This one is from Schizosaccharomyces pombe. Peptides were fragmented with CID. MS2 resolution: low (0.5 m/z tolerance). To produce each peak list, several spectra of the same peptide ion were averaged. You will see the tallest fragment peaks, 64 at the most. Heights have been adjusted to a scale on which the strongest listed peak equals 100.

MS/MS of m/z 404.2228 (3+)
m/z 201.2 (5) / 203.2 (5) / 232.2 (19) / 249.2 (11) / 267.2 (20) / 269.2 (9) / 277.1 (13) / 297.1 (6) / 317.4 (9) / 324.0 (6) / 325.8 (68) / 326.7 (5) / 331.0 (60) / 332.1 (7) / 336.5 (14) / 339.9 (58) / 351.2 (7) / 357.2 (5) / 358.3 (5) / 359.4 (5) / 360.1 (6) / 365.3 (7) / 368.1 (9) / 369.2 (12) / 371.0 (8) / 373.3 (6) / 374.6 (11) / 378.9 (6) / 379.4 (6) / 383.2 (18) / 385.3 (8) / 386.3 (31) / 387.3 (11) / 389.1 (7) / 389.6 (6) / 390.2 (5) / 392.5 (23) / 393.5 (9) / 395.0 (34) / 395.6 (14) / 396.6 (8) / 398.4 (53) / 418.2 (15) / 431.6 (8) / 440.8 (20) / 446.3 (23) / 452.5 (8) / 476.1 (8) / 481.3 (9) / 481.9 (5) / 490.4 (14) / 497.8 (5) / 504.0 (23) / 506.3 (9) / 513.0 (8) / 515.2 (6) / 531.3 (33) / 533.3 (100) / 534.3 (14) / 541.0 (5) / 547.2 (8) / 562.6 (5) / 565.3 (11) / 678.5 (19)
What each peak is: 232.2 = y2 +GR, 446.3 = y4 +DV, 533.3 = y5 +S, 267.2 = y5^2, 513.0 = y9^2, 565.3 = b5, 678.5 = b6 +L, 339.9 = b6^2, 383.2 = b7^2 +S, 440.8 = b8^2 +D, 490.4 = b9^2 +V, 481.3 = b9-18^2, 398.4 = precursor-18^3, 534.3 = y5 13C
First choice: SVHQLLSDVGR (99%)
Mods: none; Calculated monoisotopic mass: 1209.6466 Da